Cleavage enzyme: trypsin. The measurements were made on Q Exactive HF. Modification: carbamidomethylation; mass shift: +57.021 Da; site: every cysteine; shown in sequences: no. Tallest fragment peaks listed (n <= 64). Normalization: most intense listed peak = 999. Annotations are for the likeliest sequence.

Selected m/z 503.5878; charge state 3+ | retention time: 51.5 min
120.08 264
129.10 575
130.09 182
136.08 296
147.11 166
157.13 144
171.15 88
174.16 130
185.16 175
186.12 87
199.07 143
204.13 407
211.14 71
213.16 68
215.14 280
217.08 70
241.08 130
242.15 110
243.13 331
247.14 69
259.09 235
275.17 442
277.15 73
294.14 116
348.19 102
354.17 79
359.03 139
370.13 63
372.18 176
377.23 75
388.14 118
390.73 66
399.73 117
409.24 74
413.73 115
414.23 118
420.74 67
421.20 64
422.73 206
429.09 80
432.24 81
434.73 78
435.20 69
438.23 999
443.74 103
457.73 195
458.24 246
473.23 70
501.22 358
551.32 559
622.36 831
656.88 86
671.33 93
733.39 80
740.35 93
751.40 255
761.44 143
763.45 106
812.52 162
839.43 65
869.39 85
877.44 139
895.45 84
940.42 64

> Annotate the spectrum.
- y1-H2O, 129.10
- y1-NH3, 130.09
- Y immonium, 136.08
- y1, 147.11
- y2-H2O, 186.12
- internal SE-H2O, 199.07
- y2, 204.13
- a2, 215.14
- internal SE, 217.08
- internal EE-H2O, 241.08
- b2, 243.13
- internal EE, 259.09
- y3, 275.17
- internal IY, 277.15
- internal AIY, 348.19
- b3-H2O, 354.17
- internal EEE-H2O, 370.13
- b3, 372.18
- internal EEE, 388.14
- y4-NH3, 421.20
- y4, 438.23
- a4, 473.23
- b4, 501.22
- y5, 551.32
- y6, 622.36
- b6, 671.33
- y7-H2O, 733.39
- b7-H2O, 740.35
- y7, 751.40
- b8-H2O, 869.39
- y9-H2O, 877.44
- y9, 895.45
- b9-H2O, 940.42

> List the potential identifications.
IEEELGSEAIYAGK 0.99